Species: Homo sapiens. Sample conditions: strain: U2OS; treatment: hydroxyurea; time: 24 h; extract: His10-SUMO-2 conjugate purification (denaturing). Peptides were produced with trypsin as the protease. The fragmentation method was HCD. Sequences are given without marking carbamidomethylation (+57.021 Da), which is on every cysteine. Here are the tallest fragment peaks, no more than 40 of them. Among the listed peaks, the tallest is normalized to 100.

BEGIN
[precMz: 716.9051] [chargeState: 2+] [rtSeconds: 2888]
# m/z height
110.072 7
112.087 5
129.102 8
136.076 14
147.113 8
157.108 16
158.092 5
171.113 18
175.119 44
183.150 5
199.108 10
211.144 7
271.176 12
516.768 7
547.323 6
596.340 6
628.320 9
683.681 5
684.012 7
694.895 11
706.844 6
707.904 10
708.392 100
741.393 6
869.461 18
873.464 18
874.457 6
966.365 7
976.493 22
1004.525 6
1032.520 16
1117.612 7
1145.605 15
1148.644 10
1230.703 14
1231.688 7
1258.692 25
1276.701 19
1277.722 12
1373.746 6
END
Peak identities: 175.119 is y1 +R | 1148.644 is y9 | 1276.701 is y10 +Q | 628.320 is b5 | 741.393 is b6 +L | 869.461 is b7 +Q | 1032.520 is b8 +Y | 516.768 is b8²⁺ | 1145.605 is b9 +L | 1258.692 is b10 +L | 157.108 is y1-H2O | 158.092 is y1-NH3 | 271.176 is y2-NH3 | 547.323 is y4-NH3 | 1004.525 is a8 | 1117.612 is a9 | 1230.703 is a10 | 707.904 is precursor-H2O²⁺ | 708.392 is precursor-NH3²⁺ | 112.087 is imm R-NH3 | 136.076 is imm Y
Peptide: RQTNQLQYLLR (0.99)
Modified residues: none
Precursor mass error: +0.7 ppm
Intensity explained: 68%
Cleavages seen: 8 of 10
Observed mass: 1431.796 Da
Order not shown by the fragments: T3-Q5